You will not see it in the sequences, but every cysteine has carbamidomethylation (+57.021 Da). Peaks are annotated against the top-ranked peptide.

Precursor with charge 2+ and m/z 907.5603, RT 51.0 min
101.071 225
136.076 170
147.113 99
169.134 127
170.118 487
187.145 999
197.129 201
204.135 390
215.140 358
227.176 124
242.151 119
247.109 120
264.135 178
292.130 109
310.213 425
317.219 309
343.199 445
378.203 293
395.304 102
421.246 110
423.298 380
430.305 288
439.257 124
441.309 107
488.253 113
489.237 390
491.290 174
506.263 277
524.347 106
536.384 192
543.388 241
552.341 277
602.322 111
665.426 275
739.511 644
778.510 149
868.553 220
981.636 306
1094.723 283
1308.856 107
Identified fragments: 147.113 = y1 | 204.135 = y2 | 317.219 = y3 | 430.305 = y4 | 543.388 = y5 | 739.511 = y7 | 868.553 = y8 | 981.636 = y9 | 1094.723 = y10 | 1308.856 = y11 | 215.140 = b2 | 343.199 = b3 | 506.263 = b4 | 197.129 = b2-H2O | 488.253 = b4-H2O | 489.237 = b4-NH3 | 187.145 = a2 | 227.176 = int(LL) | 242.151 = int(LQ) | 264.135 = int(QY-CO) | 292.130 = int(QY) | 310.213 = int(PVL) | 378.203 = int(YK[hydroxyisobutyryl]) | 423.298 = int(PVLL) | 439.257 = int(LEPV) | 441.309 = int(K[hydroxyisobutyryl]LL) | 491.290 = int(YK[hydroxyisobutyryl]L) | 536.384 = int(PVLLL) | 101.071 = imm Q | 136.076 = imm Y
Potential peptides:
#1 TLQYK[hydroxyisobutyryl]LLEPVLLLGK (0.90)
Modified residues: hydroxyisobutyrylation on K5 | Calculated monoisotopic mass: 1813.0965 Da | Precursor mass error: +5.3 ppm | Intensity explained: 82% | Bonds covered: 12 of 14 | Protein: Small ribosomal subunit protein uS9 (Rps16, P14131) | Organism: Mus musculus | Observed mass: 1813.106 Da | Order taken from the database: T1-L2, P9-V10

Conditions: Sample from Mus musculus. The peptides result from digestion with trypsin. Mass spectrometer: Q Exactive Plus. Fragmentation method: HCD.